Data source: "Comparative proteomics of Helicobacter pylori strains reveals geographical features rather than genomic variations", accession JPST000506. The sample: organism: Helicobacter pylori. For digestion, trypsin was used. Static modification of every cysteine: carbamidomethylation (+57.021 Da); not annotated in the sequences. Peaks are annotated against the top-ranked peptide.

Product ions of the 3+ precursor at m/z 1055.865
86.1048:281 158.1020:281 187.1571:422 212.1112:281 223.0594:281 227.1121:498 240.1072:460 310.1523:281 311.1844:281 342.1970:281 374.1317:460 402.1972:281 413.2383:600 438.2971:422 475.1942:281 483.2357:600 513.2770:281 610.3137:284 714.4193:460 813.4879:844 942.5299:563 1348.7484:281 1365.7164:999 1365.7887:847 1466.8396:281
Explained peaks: y6 at 714.4193 | y7 at 813.4879 | y8 at 942.5299 | y12 at 1365.7887 | y4-NH3 at 513.2770 | y12-NH3 at 1348.7484 | internal LLD at 342.1970 | internal LLDA at 413.2383
Match: EQLLDAIWEEPEM(+15.99)VTPNVIEVAINQIR
Confidence in the match: 0.60
Precursor neutral mass: 3164.573 Da